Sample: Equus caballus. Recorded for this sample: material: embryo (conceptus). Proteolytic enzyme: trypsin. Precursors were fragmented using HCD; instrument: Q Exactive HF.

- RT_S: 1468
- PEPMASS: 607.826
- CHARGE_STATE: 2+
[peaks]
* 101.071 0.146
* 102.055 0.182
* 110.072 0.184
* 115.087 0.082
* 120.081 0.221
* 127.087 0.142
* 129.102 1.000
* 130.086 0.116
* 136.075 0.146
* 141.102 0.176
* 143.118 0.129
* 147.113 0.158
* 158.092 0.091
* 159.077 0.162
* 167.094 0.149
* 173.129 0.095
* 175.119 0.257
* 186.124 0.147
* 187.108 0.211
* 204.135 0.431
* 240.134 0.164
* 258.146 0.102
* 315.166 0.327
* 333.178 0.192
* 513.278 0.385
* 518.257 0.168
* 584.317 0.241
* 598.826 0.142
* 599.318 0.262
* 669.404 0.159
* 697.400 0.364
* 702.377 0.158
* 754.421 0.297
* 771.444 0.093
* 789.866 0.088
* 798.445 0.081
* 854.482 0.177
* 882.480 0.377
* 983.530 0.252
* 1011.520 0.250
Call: RQLDALGQEK(+57.02), probability 40% / RQLDALGQE(+57.02)K, probability 35% / something unlisted, probability 25%
Precursor neutral mass: 1213.637 Da
Interpreted peaks for the first candidate: [(101.071, "imm(Q)"), (102.055, "imm(E)"), (186.124, "y1-H2O"), (187.108, "y1-NH3"), (204.135, "y1"), (315.166, "y2-H2O"), (333.178, "y2"), (513.278, "b4"), (518.257, "y4"), (584.317, "b5"), (598.826, "prec-H2O 2+"), (599.318, "prec-NH3 2+"), (669.404, "a6"), (697.400, "b6"), (702.377, "y6"), (754.421, "b7"), (854.482, "a8"), (882.480, "b8"), (983.530, "a9"), (1011.520, "b9")]